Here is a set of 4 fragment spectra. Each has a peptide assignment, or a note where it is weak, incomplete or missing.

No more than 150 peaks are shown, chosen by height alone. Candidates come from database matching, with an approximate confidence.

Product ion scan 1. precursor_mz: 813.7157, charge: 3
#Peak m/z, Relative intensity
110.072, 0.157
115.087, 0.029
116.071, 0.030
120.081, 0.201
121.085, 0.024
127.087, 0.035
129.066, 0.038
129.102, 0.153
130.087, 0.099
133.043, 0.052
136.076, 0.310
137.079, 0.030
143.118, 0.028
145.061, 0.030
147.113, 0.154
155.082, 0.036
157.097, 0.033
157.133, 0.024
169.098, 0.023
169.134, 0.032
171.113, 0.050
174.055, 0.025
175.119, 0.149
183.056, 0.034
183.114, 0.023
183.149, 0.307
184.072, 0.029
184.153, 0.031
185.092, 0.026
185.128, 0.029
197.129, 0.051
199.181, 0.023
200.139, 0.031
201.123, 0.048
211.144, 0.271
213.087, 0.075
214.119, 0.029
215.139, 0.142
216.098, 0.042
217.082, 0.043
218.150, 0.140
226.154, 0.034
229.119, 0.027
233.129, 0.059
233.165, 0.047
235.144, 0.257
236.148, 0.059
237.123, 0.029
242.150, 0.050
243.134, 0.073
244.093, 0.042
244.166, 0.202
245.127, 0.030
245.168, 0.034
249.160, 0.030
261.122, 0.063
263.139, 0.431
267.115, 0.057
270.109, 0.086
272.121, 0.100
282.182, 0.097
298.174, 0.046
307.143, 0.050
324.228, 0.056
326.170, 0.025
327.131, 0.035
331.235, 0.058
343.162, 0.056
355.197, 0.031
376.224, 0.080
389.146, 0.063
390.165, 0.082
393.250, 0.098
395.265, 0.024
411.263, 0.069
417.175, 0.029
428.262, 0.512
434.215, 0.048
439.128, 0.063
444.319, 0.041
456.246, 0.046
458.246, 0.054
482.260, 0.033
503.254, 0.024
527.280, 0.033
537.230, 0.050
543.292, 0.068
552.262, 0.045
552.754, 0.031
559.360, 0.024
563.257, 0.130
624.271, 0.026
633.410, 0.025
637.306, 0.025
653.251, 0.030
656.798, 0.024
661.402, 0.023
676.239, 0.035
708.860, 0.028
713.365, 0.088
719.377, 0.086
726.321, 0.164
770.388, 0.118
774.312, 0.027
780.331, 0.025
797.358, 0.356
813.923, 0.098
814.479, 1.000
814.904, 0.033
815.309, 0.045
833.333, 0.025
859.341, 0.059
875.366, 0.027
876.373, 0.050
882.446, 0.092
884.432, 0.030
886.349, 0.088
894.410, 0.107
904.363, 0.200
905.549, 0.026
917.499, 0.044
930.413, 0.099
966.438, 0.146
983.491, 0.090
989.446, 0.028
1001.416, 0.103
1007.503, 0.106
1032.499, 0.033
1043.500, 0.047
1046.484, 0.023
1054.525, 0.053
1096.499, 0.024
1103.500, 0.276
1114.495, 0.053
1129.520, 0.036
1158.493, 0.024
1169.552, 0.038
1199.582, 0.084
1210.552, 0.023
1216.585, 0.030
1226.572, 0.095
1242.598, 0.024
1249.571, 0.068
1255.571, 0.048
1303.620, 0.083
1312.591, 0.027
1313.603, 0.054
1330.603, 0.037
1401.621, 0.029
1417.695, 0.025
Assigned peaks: 147.11 y1, 218.15 y2, 331.24 y3, 444.32 y4, 719.38 y6, 882.45 y7, 983.49 y8, 1054.53 y9, 1169.55 y10, 1226.57 y11, 833.33 b6, 904.36 b7, 1001.42 b8, 1114.50 b9, 129.10 y1-H2O, 130.09 y1-NH3, 200.14 y2-H2O, 201.12 y2-NH3, 886.35 b7-H2O, 1096.50 b9-H2O, 133.04 a1, 876.37 a7, 244.09 GDA internal, 282.18 API internal, 343.16 VGDA internal, 389.15 C[Carbamidomethyl]DL internal, 439.13 YC[Carbamidomethyl]D internal, 482.26 PIVGD internal, 110.07 imm. H, 136.08 imm. Y, 137.08 imm. Y iso1
Sequence: C[Carbamidomethyl]LNH[Oxidation]EYAPIVGDATYC[Carbamidomethyl]DLIAK [moderate]

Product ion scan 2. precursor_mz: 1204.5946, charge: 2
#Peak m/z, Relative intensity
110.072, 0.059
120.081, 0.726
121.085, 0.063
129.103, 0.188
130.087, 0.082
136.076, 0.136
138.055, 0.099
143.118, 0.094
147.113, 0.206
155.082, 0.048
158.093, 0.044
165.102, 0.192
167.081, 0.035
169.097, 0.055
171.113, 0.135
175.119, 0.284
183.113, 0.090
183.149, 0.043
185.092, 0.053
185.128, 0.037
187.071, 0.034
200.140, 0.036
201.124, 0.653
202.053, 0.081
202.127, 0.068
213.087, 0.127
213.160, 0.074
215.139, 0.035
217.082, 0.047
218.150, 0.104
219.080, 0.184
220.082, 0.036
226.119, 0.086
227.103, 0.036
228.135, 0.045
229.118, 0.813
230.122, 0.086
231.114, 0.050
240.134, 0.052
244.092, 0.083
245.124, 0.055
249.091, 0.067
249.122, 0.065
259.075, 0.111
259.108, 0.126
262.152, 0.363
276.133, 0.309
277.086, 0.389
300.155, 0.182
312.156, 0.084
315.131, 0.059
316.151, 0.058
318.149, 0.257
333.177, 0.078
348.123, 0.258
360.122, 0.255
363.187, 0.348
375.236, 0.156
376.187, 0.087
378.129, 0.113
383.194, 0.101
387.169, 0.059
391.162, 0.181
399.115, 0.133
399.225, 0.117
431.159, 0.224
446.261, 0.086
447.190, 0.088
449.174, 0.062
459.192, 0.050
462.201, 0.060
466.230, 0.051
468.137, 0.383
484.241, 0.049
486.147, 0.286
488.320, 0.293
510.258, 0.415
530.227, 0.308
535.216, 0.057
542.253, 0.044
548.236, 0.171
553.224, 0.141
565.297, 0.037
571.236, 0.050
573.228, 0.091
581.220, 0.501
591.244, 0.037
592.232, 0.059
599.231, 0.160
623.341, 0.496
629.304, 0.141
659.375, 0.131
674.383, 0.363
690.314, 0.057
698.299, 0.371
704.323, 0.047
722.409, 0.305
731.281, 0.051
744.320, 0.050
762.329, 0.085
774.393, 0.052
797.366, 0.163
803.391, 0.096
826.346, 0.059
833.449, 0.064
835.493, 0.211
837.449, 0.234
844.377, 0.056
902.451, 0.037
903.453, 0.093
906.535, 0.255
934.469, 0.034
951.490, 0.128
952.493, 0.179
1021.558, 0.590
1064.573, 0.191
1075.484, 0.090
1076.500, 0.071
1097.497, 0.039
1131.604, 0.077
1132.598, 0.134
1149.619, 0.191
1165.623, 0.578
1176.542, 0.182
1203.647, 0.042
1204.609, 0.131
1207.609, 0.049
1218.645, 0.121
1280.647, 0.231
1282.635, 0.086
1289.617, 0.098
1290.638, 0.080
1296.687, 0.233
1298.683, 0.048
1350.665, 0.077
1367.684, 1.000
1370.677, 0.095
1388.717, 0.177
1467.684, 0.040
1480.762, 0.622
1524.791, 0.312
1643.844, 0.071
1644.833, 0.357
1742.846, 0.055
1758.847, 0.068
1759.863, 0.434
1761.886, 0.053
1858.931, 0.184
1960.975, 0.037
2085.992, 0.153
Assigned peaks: 175.12 y1, 262.15 y2, 375.24 y3, 488.32 y4, 674.38 y6, 837.45 y7, 951.49 y8, 1064.57 y9, 1165.62 y10, 1280.65 y11, 1367.68 y12, 1480.76 y13, 1758.85 y15, 171.11 b2, 318.15 b3, 447.19 b4, 548.24 b5, 762.33 b7, 158.09 y1-NH3, 245.12 y2-NH3, 934.47 y8-NH3, 1350.67 y12-NH3, 383.19 b4-CH4SO, 484.24 b5-CH4SO, 530.23 b5-H2O, 744.32 b7-H2O, 1176.54 b11-CH4SO, 143.12 a2, 300.16 GEL internal, 316.15 TVD internal, 348.12 AM[Oxidation]E internal, 449.17 AM[Oxidation]ET internal, 136.08 imm. Y, 952.49 y8 iso1, 1759.86 y15 iso1
Sequence: VAM[Oxidation]ETVDYLSDTLNYGELISR selected as M+3 [strong]

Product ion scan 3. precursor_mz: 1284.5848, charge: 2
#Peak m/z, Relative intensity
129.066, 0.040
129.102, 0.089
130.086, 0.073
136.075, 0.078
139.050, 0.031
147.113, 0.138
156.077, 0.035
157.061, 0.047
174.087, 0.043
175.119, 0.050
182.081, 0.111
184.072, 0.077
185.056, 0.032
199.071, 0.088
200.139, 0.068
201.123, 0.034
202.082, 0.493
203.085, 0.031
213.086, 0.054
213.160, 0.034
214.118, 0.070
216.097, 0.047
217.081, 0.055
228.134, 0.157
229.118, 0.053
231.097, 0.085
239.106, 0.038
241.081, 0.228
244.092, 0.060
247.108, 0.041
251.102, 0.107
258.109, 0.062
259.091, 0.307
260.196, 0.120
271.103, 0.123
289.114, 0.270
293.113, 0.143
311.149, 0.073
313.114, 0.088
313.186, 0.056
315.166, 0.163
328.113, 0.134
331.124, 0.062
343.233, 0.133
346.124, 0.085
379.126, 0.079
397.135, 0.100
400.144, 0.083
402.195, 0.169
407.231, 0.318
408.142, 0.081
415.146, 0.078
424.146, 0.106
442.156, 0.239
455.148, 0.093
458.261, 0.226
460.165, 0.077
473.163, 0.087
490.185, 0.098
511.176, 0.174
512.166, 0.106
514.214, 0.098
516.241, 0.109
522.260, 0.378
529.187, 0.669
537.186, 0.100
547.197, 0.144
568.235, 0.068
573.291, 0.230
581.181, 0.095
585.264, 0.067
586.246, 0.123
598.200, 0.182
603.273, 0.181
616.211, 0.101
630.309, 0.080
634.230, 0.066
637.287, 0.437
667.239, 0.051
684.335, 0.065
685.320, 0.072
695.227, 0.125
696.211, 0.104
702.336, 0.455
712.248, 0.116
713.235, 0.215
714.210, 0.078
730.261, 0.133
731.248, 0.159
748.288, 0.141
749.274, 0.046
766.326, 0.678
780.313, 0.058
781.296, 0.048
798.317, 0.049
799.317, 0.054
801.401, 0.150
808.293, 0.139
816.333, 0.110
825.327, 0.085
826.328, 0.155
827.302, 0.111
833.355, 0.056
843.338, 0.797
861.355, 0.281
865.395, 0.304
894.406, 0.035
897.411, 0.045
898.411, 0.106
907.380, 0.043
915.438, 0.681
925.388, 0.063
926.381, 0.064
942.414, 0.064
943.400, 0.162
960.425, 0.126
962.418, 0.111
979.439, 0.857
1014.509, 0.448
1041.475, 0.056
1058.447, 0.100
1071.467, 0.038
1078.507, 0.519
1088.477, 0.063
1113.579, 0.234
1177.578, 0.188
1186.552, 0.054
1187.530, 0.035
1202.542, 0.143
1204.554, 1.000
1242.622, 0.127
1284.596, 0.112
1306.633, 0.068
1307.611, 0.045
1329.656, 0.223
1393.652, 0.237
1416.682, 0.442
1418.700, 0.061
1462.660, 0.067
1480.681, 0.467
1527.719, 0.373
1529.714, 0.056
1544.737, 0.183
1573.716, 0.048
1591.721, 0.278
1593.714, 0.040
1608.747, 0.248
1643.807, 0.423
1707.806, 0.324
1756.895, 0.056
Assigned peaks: 147.11 y1, 260.20 y2, 259.09 b2, 346.12 b3, 460.17 b4, 547.20 b5, 634.23 b6, 861.36 b8, 960.43 b9, 1088.48 b10, 129.10 y1-H2O, 130.09 y1-NH3, 603.27 y5-H2O, 1462.66 y13-NH3, 241.08 b2-H2O, 328.11 b3-H2O, 442.16 b4-H2O, 529.19 b5-H2O, 730.26 b7-H2O, 731.25 b7-NH3, 843.34 b8-H2O, 942.41 b9-H2O, 943.40 b9-NH3, 1071.47 b10-NH3, 231.10 a2, 271.10 SNS-H2O internal, 289.11 SNS internal, 313.11 ESN-H2O internal, 315.17 SNI internal, 331.12 ESN internal, 402.20 SSNI internal
Sequence: EESNSSNIVQTSEVVN[Deamidated]VEDDMLK selected as M+1 [weak]; alternatively EESNSSNIVQ[Deamidated]TSEVVNVEDDMLK selected as M+1 [very weak]

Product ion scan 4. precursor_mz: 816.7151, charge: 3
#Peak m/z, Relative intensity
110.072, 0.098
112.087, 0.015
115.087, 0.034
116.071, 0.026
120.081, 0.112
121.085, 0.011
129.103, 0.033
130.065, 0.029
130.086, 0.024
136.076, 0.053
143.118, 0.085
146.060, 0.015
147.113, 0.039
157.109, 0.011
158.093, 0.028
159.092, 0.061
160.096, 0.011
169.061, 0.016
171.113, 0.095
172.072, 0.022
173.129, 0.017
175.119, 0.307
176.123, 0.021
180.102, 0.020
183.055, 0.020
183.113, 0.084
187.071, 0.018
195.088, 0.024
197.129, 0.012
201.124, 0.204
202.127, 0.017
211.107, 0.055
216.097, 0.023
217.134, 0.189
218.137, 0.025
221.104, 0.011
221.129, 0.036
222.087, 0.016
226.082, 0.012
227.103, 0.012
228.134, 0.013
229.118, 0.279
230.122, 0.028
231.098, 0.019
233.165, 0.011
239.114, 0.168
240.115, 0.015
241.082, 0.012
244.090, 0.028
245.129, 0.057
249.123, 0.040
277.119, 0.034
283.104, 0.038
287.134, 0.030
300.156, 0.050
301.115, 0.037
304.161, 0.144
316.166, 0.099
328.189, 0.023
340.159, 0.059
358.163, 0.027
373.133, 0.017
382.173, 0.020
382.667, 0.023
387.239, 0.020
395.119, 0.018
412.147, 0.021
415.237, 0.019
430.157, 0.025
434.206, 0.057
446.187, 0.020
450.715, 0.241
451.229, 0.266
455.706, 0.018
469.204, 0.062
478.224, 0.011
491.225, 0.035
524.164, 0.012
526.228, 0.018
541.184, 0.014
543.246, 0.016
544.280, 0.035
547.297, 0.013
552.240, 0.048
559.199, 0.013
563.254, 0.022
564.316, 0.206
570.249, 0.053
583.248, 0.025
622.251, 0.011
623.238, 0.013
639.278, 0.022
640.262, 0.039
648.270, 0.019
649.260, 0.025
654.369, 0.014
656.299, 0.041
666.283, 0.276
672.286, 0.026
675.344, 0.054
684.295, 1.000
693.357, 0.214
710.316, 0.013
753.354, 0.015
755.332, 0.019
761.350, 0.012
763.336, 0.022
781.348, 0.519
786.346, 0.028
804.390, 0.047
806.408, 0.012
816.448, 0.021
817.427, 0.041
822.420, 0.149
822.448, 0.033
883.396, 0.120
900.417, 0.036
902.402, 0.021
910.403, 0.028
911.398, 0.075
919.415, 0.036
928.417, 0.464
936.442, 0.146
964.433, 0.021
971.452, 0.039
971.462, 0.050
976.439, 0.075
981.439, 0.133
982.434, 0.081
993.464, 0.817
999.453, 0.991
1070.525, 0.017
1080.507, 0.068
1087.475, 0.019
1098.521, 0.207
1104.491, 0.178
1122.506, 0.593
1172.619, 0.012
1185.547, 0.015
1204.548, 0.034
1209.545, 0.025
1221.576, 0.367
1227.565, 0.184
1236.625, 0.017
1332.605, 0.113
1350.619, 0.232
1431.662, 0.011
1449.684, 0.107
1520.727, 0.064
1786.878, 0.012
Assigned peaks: 175.12 y1, 304.16 y2, 451.23 y3, 564.32 y4, 693.36 y5, 936.44 y7, 993.46 y8, 1122.51 y9, 1221.58 y10, 1350.62 y11, 1449.68 y12, 1520.73 y13, 239.11 b2, 340.16 b3, 469.20 b4, 570.25 b5, 684.30 b6, 781.35 b7, 928.42 b8, 999.45 b9, 1098.52 b10, 1227.57 b11, 157.11 y1-H2O, 158.09 y1-NH3, 287.13 y2-NH3, 434.21 y3-NH3, 675.34 y5-H2O, 804.39 y6-H2O, 919.42 y7-NH3, 976.44 y8-NH3, 1104.49 y9-H2O, 1204.55 y10-NH3, 1332.61 y11-H2O, 221.10 b2-H2O, 552.24 b5-H2O, 666.28 b6-H2O, 763.34 b7-H2O, 382.17 b7-H2O^2, 382.67 b7-NH3^2, 910.40 b8-H2O, 911.40 b8-NH3, 455.71 b8-H2O^2, 981.44 b9-H2O, 491.23 b9-H2O^2, 1080.51 b10-H2O, 1209.55 b11-H2O, 656.30 a6, 753.35 a7, 900.42 a8, 971.46 a9, 1070.53 a10, 143.12 AV-CO internal, 169.06 EG-H2O internal, 171.11 AV internal, 172.07 GN internal, 187.07 EG internal, 201.12 VE-CO internal, 211.11 VE-H2O internal, 216.10 TN internal, 217.13 PF-CO internal, 226.08 NE-H2O internal, 229.12 VE internal, 231.10 TE internal, 244.09 NE internal, 245.13 PF internal, 249.12 FE-CO internal, 277.12 FE internal, 283.10 EGN-H2O internal, 300.16 AVE internal, 301.12 EGN internal, 316.17 PFA internal, 328.19 VEV internal, 358.16 EVE internal, 373.13 NEE internal, 415.24 PFAV internal, 430.16 EGNE internal, 446.19 TETN internal, 544.28 PFAVE internal, 110.07 imm. H, 112.09 imm. R-NH3, 120.08 imm. F, 121.09 imm. F iso1, 176.12 y1 iso1, 202.13 VE-CO internal iso1, 218.14 PF-CO internal iso1, 230.12 VE internal iso1, 240.12 b2 iso1, 982.43 b9-H2O iso1
Sequence: THTETNPFAVEVEGNEELFER [very strong]

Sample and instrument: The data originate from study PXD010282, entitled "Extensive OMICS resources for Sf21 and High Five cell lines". Species listed for the study: Spodoptera frugiperda and Trichoplusia ni. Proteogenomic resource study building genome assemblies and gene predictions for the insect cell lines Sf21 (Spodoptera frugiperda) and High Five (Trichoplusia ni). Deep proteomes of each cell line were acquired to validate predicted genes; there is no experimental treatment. The sample was digested using trypsin. Fragments with a clear isotope pattern were recalculated as singly charged ions.